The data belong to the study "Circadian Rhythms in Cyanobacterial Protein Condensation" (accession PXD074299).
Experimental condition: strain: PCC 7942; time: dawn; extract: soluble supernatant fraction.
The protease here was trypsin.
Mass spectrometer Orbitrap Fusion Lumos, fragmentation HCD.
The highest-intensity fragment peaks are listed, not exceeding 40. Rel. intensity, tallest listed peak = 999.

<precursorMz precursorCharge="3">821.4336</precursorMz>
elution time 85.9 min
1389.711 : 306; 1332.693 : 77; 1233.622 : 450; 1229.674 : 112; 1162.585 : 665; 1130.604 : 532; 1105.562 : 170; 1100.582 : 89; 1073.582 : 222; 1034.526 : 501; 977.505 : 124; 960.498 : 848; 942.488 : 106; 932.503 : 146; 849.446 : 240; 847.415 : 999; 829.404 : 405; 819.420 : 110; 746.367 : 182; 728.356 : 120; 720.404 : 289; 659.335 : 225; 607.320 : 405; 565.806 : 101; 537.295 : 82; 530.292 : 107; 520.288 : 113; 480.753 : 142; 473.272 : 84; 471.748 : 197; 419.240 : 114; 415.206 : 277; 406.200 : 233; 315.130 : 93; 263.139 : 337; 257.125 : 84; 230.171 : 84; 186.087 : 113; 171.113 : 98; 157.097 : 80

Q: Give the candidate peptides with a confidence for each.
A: [TMT6plex]-GWGESTIIGVAGAGQEISTRPF 99%

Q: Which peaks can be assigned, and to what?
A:
- 847.415: b6
- 960.498: b7
- 1162.585: y11
- 1130.604: b9
- 1034.526: y9
- 1233.622: y12
- 607.320: y5
- 829.404: b6-H2O
- 263.139: y2
- 1389.711: y14
- 720.404: y6
- 849.446: y7
- 659.335: b4
- 1073.582: b8
- 746.367: b5
- 1105.562: y10
- 932.503: a7
- 977.505: y8
- 728.356: b5-H2O
- 419.240: y3
- 186.087: int GQ
- 520.288: y4
- 1229.674: b10
- 819.420: a6
- 530.292: b3
- 942.488: b7-H2O
- 171.113: int IG
- 315.130: int GQE
- 1100.582: b20 2+
- 473.272: b2
- 230.171: cleaved tag
- 257.125: int AGQ
- 157.097: int GV
- 1332.693: y13

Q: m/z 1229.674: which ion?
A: m/z 1229.674 is b10: the first 10 residues (GWGESTIIGV), charge 1+.

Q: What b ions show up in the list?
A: b2, b3, b4, b5, b6, b7, b8, b9, b10 and b20.

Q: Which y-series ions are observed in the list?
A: y2, y3, y4, y5, y6, y7, y8, y9, y10, y11, y12, y13 and y14.

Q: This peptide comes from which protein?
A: S-(hydroxymethyl)glutathione dehydrogenase (Synpcc7942_0459, Q31R28), residues 280 to 301 (other genes whose proteins hold it: 1).